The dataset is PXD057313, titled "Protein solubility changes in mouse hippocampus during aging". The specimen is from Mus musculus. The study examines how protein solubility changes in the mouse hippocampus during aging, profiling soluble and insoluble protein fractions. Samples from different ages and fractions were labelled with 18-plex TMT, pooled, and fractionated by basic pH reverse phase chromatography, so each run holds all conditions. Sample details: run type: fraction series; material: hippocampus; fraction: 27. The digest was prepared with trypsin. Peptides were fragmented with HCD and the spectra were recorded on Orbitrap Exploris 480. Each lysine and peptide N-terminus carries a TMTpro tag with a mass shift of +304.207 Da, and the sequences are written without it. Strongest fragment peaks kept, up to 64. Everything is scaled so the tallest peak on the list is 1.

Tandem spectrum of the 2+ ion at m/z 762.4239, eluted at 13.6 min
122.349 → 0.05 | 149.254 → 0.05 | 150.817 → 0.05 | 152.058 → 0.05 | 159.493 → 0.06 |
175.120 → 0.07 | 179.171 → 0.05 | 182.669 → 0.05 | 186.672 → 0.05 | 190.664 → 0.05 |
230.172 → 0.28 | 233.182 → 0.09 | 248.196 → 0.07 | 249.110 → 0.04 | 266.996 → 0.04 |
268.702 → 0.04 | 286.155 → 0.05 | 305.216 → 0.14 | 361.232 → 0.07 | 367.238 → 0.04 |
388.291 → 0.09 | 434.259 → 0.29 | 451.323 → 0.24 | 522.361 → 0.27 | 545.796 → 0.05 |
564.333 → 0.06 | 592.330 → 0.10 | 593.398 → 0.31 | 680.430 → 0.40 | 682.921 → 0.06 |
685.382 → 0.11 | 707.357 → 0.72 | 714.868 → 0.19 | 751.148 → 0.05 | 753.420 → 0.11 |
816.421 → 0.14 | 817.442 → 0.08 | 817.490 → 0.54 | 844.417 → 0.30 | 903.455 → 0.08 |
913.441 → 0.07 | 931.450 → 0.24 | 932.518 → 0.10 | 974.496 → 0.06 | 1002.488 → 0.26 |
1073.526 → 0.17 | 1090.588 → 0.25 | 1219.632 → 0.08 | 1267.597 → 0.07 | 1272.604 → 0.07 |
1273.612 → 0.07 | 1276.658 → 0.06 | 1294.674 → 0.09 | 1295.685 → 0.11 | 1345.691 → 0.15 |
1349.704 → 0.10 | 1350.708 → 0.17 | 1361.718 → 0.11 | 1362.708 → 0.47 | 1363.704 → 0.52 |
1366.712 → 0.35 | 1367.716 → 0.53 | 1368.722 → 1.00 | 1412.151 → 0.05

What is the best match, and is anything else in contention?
{"EGTDHSAAK": "99%"}

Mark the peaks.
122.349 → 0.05 unassigned | 149.254 → 0.05 unassigned | 150.817 → 0.05 unassigned | 152.058 → 0.05 unassigned | 159.493 → 0.06 unassigned |
175.120 → 0.07 unassigned | 179.171 → 0.05 unassigned | 182.669 → 0.05 unassigned | 186.672 → 0.05 unassigned | 190.664 → 0.05 unassigned |
230.172 → 0.28 unassigned | 233.182 → 0.09 unassigned | 248.196 → 0.07 unassigned | 249.110 → 0.04 unassigned | 266.996 → 0.04 unassigned |
268.702 → 0.04 unassigned | 286.155 → 0.05 unassigned | 305.216 → 0.14 cleaved tag | 361.232 → 0.07 unassigned | 367.238 → 0.04 unassigned |
388.291 → 0.09 unassigned | 434.259 → 0.29 b1 | 451.323 → 0.24 y1 | 522.361 → 0.27 y2 | 545.796 → 0.05 y8++ |
564.333 → 0.06 a3 | 592.330 → 0.10 b3 | 593.398 → 0.31 y3 | 680.430 → 0.40 y4 | 682.921 → 0.06 unassigned |
685.382 → 0.11 unassigned | 707.357 → 0.72 b4 | 714.868 → 0.19 unassigned | 751.148 → 0.05 unassigned | 753.420 → 0.11 precursor-H2O++ |
816.421 → 0.14 a5 | 817.442 → 0.08 unassigned | 817.490 → 0.54 y5 | 844.417 → 0.30 b5 | 903.455 → 0.08 a6 |
913.441 → 0.07 b6-H2O | 931.450 → 0.24 b6 | 932.518 → 0.10 y6 | 974.496 → 0.06 a7 | 1002.488 → 0.26 b7 |
1073.526 → 0.17 b8 | 1090.588 → 0.25 y8 | 1219.632 → 0.08 unassigned | 1267.597 → 0.07 unassigned | 1272.604 → 0.07 unassigned |
1273.612 → 0.07 unassigned | 1276.658 → 0.06 unassigned | 1294.674 → 0.09 unassigned | 1295.685 → 0.11 unassigned | 1345.691 → 0.15 unassigned |
1349.704 → 0.10 unassigned | 1350.708 → 0.17 unassigned | 1361.718 → 0.11 unassigned | 1362.708 → 0.47 unassigned | 1363.704 → 0.52 unassigned |
1366.712 → 0.35 unassigned | 1367.716 → 0.53 unassigned | 1368.722 → 1.00 unassigned | 1412.151 → 0.05 unassigned

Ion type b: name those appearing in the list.
b1, b3, b4, b5, b6, b7 and b8.